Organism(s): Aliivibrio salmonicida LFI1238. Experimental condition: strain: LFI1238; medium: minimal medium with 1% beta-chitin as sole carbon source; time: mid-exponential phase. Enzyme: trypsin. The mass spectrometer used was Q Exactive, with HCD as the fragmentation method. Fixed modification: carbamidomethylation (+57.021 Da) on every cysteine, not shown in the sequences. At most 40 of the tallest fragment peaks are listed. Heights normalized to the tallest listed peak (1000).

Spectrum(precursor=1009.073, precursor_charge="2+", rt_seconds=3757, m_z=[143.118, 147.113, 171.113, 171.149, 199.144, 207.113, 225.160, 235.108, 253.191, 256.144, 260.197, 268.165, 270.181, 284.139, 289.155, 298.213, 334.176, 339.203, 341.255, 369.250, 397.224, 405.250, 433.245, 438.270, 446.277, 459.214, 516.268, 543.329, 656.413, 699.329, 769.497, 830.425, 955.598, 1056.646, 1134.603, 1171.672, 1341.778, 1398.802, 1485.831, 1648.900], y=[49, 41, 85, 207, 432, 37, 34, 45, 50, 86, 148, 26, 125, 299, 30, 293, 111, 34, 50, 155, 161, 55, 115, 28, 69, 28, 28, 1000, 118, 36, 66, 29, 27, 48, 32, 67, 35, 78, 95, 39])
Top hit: VVVAYSGGLDTSVIIPWLK
Match probability: 99%
Modifications: none; Theoretical neutral mass: 2016.1296 Da; Explained intensity: 91%; Backbone bonds with an ion: 15 of 18; Protein match: Argininosuccinate synthase (argG, B6EMN8); Species: Aliivibrio salmonicida; Measured neutral mass: 2016.131 Da
Marked peaks: 143.12 [internal VA-CO], 147.11 [y1], 171.11 [internal VA], 171.15 [a2], 199.14 [b2], 207.11 [internal AY-CO], 235.11 [internal AY], 256.14 [internal PW-CO], 260.20 [y2], 270.18 [internal VVA], 284.14 [internal PW], 298.21 [b3], 334.18 [internal VAY], 341.26 [a4], 369.25 [b4], 397.22 [internal IPW], 433.25 [internal VVAY], 446.28 [y3], 543.33 [y4], 656.41 [y5], 769.50 [y6], 955.60 [y8], 1056.65 [y9], 1171.67 [y10], 1341.78 [y12], 1398.80 [y13], 1485.83 [y14], 1648.90 [y15]